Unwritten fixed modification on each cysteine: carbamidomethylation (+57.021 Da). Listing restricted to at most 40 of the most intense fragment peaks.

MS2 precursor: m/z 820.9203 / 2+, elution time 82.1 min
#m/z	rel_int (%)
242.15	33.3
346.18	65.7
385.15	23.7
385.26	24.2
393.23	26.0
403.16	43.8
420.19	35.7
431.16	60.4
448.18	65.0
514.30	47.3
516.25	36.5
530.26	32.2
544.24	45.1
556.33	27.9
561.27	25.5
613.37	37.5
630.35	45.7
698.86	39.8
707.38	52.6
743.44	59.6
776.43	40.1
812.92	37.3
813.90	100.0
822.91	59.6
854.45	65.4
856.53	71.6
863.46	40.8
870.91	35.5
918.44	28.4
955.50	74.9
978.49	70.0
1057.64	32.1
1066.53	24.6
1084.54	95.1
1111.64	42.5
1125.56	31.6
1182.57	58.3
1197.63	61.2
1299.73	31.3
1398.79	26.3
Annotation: b3 = 346.18 | y3 = 385.26 | y4 = 514.30 | y5 = 613.37 | y12^2+ = 698.86 | y6 = 776.43 | y7 = 863.46 | y8 = 978.49 | y9 = 1125.56 | y10 = 1182.57
Interpretation: MLTLGFDSYVEPLR
Est. probability: 99%
Elemental formula: C75H117N17O22S | Error: -1.2 ppm | Cleavages seen: 10 of 13 | Measured neutral mass: 1639.826 Da | Cleavage: one end was not made by the enzyme

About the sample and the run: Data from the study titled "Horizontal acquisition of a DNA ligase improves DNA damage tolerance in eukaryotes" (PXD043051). The biological material was derived from Adineta vaga. Sample conditions: material: whole animal soluble protein extract. Cleaved with trypsin. Measurements were performed with timsTOF Pro as the instrument.